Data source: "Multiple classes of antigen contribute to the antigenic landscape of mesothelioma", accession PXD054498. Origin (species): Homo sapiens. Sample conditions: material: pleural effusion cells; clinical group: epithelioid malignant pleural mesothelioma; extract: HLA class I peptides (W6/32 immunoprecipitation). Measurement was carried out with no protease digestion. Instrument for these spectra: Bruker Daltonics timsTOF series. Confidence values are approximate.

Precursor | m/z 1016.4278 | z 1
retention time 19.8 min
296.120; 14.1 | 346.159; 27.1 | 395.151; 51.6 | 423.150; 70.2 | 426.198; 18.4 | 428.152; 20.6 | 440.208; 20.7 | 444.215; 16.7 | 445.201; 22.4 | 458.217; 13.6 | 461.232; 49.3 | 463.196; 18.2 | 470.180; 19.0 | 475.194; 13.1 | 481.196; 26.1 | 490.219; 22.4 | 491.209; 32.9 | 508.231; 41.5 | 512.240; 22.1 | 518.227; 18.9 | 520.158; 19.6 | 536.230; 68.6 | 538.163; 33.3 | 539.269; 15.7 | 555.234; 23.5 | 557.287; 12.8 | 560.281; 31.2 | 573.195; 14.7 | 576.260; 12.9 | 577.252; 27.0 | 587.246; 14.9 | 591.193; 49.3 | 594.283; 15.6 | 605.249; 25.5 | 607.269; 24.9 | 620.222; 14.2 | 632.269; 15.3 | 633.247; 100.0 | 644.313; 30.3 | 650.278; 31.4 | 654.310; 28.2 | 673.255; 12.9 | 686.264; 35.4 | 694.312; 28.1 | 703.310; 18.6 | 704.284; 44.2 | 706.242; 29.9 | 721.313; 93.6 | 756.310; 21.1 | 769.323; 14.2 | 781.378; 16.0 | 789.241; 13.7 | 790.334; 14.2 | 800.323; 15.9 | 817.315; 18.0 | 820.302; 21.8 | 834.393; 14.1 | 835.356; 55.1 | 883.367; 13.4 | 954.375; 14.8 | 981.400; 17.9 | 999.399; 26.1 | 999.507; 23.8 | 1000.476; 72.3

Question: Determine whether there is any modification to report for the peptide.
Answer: None.

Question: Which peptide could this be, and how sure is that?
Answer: GSDYINANY
How sure: firm, 99%
Not ruled out: none found

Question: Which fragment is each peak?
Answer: 296.120 y2; 395.151 a4; 423.150 b4; 463.196 y4-H2O; 481.196 y4; 508.231 a5; 518.227 b5-H2O; 536.230 b5; 577.252 y5-NH3; 594.283 y5; 632.269 b6-H2O; 633.247 b6-NH3; 650.278 b6; 703.310 b7-H2O; 704.284 b7-NH3; 721.313 b7; 835.356 b8; 999.399 precursor-NH3